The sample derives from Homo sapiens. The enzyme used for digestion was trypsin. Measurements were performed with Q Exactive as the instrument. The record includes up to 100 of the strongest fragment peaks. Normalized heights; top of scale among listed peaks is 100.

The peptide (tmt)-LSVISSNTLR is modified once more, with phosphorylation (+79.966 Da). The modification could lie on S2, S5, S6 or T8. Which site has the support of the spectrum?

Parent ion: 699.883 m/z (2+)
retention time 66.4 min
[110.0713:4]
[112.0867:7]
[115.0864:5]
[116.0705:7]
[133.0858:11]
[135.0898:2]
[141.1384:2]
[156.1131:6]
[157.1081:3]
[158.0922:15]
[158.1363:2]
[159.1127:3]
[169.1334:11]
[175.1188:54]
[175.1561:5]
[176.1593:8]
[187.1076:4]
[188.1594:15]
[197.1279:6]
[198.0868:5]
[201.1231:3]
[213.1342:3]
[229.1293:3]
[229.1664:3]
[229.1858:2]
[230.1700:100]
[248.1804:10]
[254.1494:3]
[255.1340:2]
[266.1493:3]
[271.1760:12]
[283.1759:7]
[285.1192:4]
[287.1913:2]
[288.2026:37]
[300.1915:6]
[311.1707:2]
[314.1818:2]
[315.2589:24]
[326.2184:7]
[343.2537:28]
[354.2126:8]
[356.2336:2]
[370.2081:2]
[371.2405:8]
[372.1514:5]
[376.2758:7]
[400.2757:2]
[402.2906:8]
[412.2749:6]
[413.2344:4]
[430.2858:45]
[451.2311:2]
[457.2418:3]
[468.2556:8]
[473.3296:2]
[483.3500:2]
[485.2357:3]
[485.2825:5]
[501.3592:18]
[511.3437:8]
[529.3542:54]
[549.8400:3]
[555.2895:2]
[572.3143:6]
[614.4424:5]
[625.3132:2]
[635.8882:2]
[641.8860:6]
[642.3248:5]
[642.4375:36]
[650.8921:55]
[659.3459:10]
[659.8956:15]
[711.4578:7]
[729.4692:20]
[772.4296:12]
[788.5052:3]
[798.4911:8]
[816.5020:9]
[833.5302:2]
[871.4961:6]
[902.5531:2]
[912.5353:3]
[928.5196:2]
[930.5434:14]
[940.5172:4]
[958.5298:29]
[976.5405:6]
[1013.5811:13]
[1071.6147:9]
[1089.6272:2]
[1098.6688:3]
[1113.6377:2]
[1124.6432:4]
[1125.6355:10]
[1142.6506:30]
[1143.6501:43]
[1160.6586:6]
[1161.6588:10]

Fits T8, not S6: b6 at 816.5020 and b7 at 930.5434. A fit to b5 at 729.4692, b6 at 816.5020 and b7 at 930.5434 is obtained with T8 and not with S5. When tested against b2 at 430.2858, b3 at 529.3542 and b4 at 642.4375, the placement at T8 holds and the placement at S2 does not. The site is T8: (tmt)-LSVISSNT(ph)LR.

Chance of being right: 99%
Fragment matches: 175.1188 = y1 | 288.2026 = y2 | 343.2537 = b1 | 430.2858 = b2 | 529.3542 = b3 | 642.4375 = b4 | 729.4692 = b5 | 816.5020 = b6 | 930.5434 = b7 | 157.1081 = y1-H2O | 158.0922 = y1-NH3 | 271.1760 = y2-NH3 | 371.2405 = y3-H3PO4 | 485.2825 = y4-H3PO4 | 572.3143 = y5-H3PO4 | 659.3459 = y6-H3PO4 | 772.4296 = y7-H3PO4 | 871.4961 = y8-H3PO4 | 958.5298 = y9-H3PO4 | 412.2749 = b2-H2O | 511.3437 = b3-H2O | 711.4578 = b5-H2O | 798.4911 = b6-H2O | 912.5353 = b7-H2O | 1013.5811 = b8-H3PO4 | 315.2589 = a1 | 402.2906 = a2 | 501.3592 = a3 | 614.4424 = a4 | 788.5052 = a6 | 902.5531 = a7 | 650.8921 = precursor-H3PO4++ | 159.1127 = int SV-CO | 187.1076 = int SV | 201.1231 = int IS | 300.1915 = int SVI | 112.0867 = Imm-R-NH3 | 230.1700 = cleaved tag